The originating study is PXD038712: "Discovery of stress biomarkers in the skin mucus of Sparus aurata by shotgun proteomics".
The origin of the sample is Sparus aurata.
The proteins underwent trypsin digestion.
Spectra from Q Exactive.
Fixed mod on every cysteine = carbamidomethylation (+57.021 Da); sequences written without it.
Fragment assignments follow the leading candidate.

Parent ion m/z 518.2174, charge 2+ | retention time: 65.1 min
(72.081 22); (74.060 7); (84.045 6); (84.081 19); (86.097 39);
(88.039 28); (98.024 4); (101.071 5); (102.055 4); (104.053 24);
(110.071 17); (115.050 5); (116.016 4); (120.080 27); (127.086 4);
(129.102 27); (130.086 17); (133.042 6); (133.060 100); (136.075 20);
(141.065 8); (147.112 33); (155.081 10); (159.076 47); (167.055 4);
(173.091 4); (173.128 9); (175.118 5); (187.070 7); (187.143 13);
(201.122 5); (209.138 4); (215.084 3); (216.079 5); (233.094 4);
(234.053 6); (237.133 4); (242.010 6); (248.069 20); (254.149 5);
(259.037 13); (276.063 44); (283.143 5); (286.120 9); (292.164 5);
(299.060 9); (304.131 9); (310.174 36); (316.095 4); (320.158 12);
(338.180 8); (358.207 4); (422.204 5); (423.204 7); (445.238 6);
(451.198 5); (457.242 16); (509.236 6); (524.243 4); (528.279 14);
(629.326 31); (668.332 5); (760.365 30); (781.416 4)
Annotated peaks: 276.063 [b2], 310.174 [y2], 147.112 [y1], 629.326 [y5], 760.365 [y6], 88.039 [a1], 129.102 [y1-H2O], 120.080 [F immonium], 104.053 [M immonium], 248.069 [a2], 136.075 [Y immonium], 84.081 [K-NH3 immonium], 130.086 [y1-NH3], 457.242 [y3], 528.279 [y4], 320.158 [TAF internal], 304.131 [MTA internal], 286.120 [MTA-H2O internal], 74.060 [T immonium], 133.042 [C(cam) immonium], 292.164 [y2-H2O], 451.198 [MTAF internal]
Interpretation: DCMTAFYK
Match confidence: 0.99
Mods: only the fixed ones; Chemical formula: C45H66N10O14S2; Monoisotopic mass: 1034.4201 Da; Mass error: +0.1 ppm; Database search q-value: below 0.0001; Protein match: Saxitoxin and tetrodotoxin-binding protein 1-like (LOC115577674, A0A671UWA6); Species: Sparus aurata; Observed mass: 1034.420 Da